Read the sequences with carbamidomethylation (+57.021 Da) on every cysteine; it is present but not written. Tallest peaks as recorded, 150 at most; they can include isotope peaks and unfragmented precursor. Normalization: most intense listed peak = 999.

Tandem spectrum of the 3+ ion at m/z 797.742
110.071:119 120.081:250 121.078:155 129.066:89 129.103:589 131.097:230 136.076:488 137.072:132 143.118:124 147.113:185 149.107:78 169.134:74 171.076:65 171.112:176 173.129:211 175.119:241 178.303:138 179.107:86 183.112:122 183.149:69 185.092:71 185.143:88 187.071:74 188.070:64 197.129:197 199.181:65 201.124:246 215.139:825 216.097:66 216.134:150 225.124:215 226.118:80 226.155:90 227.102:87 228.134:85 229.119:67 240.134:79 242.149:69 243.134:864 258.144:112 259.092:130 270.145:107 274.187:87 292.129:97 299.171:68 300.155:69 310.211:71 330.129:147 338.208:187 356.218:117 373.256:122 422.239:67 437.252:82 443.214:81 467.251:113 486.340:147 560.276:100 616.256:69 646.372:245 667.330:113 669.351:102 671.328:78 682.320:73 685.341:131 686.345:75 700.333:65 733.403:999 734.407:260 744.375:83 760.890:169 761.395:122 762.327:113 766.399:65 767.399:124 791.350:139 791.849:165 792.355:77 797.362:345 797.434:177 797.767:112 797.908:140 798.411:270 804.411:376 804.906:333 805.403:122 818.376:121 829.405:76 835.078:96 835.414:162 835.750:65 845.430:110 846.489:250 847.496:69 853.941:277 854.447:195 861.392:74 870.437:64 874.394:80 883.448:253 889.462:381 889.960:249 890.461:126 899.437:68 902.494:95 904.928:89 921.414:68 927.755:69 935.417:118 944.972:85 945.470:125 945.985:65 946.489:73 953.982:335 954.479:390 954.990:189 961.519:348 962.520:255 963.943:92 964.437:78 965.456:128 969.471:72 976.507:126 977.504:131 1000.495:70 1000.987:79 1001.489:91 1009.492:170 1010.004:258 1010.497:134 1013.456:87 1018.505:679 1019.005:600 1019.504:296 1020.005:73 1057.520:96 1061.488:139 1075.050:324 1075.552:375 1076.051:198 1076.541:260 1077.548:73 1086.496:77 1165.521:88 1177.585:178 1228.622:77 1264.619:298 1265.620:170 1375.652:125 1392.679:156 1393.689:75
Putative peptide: ELIEEAVSKQSTDDISCIVVR [almost certain]
Mods: only the fixed ones | Calculated monoisotopic mass: 2390.1999 Da | Explained intensity: 62% | Measured neutral mass: 2390.204 Da | Order not shown by the fragments: E1-L2, T12-D13
Fragment annotation: 143.12 internal AV-CO, 171.11 internal AV, 173.13 internal IS-CO, 175.12 y1, 183.11 internal IS-H2O, 201.12 internal IS, 215.14 a2, 216.10 internal QS, 216.13 internal SK, 225.12 b2-H2O, 229.12 internal DI, 240.13 internal AVS-H2O, 243.13 b2, 258.14 internal AVS, 259.09 internal EE, 274.19 y2, 300.16 internal EAV, 330.13 internal EEA, 338.21 b3-H2O, 356.22 b3, 373.26 y3, 443.21 internal IEEA, 467.25 b4-H2O, 486.34 y4, 646.37 y5, 667.33 b6-H2O, 685.34 b6, 686.35 b6 13C, 733.40 y6, 734.41 y6 13C, 760.89 y13++, 761.40 y13++ 13C, 766.40 b7-H2O, 804.41 y14++, 804.91 y14++ 13C, 805.40 y14++ 13C2, 845.43 y15-NH3++, 846.49 y7, 847.50 y7 13C, 853.94 y15++, 854.45 y15++ 13C, 889.46 y16++, 889.96 y16++ 13C, 890.46 y16++ 13C2, 944.97 y17-H2O++, 945.47 y17-NH3++, 945.99 y17-NH3++ 13C, 946.49 y17-NH3++ 13C2, 953.98 y17++, 954.48 y17++ 13C, 954.99 y17++ 13C2, 961.52 y8, 962.52 y8 13C, 1009.49 y18-H2O++, 1010.00 y18-H2O++ 13C, 1010.50 y18-H2O++ 13C2, 1018.51 y18++, 1019.01 y18++ 13C, 1019.50 y18++ 13C2, 1020.01 y18++ 13C3, 1075.05 y19++, 1075.55 y19++ 13C, 1076.05 y19++ 13C2, 1076.54 y19++ 13C3, 1177.59 y10, 1264.62 y11, 1265.62 y11 13C, 1375.65 y12-NH3, 1392.68 y12, 1393.69 y12 13C

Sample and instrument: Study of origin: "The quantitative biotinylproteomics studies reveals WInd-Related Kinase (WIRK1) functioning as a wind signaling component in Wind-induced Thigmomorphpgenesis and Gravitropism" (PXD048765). The biological source of the sample is Arabidopsis thaliana. Conditions of this sample: material: aerial parts; treatment: wind 4 m/s for 5 min; genotype: MKK1-TurboID transgenic. The experiment used Orbitrap Fusion Lumos as its mass spectrometer.